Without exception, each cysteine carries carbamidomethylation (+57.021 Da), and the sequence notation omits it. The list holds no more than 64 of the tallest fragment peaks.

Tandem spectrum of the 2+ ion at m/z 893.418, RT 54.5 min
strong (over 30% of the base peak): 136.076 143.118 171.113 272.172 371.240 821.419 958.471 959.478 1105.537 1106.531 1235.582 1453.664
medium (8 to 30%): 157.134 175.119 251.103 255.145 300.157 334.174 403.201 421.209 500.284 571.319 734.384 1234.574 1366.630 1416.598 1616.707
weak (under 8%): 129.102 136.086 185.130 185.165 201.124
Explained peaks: 175.119 y1, 272.172 y2, 371.240 y3, 500.284 y4, 571.319 y5, 734.384 y6, 821.419 y7, 958.471 y8, 1105.537 y9, 1234.574 y10, 171.113 b2, 334.174 b3, 421.209 b4, 255.145 y2-NH3, 403.201 b4-H2O, 143.118 a2, 251.103 int. YS, 300.157 int. AEV, 136.076 Y immonium
Best hit: AVYSMEFHSYAEVPR (very strong)
Chemical formula: C81H116N20O24S; Theoretical neutral mass: 1784.8192 Da; Matched intensity: 66%; Bond coverage: 13 of 14; Residues whose order the peaks leave open: A1-V2

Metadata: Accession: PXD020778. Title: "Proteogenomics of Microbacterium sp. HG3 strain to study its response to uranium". Sample organism: Microbacterium sp. Recorded for this sample: strain: HG3. Protease used: trypsin. The instrument was Q Exactive HF.